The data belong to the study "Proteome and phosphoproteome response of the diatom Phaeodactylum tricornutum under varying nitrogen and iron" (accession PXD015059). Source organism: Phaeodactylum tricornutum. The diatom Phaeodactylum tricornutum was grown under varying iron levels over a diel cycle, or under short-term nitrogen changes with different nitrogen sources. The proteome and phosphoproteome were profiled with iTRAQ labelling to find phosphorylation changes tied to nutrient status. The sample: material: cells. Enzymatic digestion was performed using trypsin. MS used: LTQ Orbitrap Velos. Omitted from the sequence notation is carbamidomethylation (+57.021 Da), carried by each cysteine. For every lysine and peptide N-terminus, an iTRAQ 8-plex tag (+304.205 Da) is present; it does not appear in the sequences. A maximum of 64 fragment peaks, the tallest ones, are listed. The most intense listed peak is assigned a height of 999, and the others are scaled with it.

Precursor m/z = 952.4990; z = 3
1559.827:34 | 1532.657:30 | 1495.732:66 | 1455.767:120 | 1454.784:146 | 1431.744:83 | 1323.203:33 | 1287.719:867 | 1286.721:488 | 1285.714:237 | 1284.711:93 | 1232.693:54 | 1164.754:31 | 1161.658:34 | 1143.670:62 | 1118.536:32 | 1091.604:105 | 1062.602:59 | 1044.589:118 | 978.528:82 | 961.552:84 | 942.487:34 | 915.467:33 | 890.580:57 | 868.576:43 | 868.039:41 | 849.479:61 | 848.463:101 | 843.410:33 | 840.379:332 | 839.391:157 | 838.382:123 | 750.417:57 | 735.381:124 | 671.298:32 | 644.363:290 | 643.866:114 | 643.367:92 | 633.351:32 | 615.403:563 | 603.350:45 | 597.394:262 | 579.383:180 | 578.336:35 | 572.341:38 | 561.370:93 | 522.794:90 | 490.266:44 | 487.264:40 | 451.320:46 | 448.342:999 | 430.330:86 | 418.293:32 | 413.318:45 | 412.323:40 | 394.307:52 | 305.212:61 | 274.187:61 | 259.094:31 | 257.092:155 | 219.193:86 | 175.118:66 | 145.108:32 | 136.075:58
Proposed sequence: DVSEILTVAQGEM(ox)ALEVFLSEVR
Match probability: 99%
Modified residues: oxidation on M13 | Error: -6.6 ppm | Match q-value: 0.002 | Organism: Phaeodactylum tricornutum | Order not shown by the fragments: D1-E4, G11-A14, S20-E21
Assigned peaks:
mz,ion
175.12,y1
274.19,y2
305.21,tag ion
490.27,y4
578.34,a3
603.35,y5
735.38,b4
750.42,y6
848.46,b5
849.48,y7
961.55,b6
978.53,y8
1044.59,b7-H2O
1062.60,b7
1091.60,y9
1143.67,b8-H2O
1161.66,b8
1232.69,b9
1431.74,y13-CH4SO
1495.73,y13